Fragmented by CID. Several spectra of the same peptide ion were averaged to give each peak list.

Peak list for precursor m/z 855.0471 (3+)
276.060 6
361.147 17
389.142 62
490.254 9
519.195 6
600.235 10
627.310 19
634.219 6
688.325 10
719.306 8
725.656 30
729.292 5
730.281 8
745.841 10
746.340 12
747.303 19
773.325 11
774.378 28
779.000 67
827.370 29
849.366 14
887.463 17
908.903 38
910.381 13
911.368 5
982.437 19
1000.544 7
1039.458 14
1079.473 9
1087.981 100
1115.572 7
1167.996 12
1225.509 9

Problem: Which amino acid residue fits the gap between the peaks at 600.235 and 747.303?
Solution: With a residue mass of 147.068, phenylalanine (F) matches the gap of 147.068.

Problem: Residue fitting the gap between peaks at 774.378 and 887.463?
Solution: Observed 113.085, residue mass 113.084, matched to leucine or isoleucine (L/I).

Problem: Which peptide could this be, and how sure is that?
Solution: LDC[+57.0215]PNFYYDMEDILFHEVSR
Confidence: 99%

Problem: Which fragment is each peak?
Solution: 1087.981 is y17²⁺; 779.000 is y18³⁺; 389.142 is b3; 908.903 is y14²⁺; 725.656 is y17³⁺; 827.370 is y13²⁺; 774.378 is y6; 627.310 is y5; 982.437 is y15²⁺; 747.303 is b6; 361.147 is a3; 887.463 is y7; 849.366 is precursor-NH3³⁺; 1039.458 is y16²⁺; 746.340 is y12²⁺ M+1; 1167.996 is y18²⁺; 745.841 is y12²⁺; 600.235 is b5; 688.325 is y11²⁺; 1225.509 is y19²⁺; 490.254 is y4; 1079.473 is y17-NH3²⁺; 730.281 is b6-NH3; 719.306 is a6; 1000.544 is y8; 1115.572 is y9; 276.060 is internal-DC[+57.0215]; 519.195 is internal-C[+57.0215]PNF; 729.292 is b6-H2O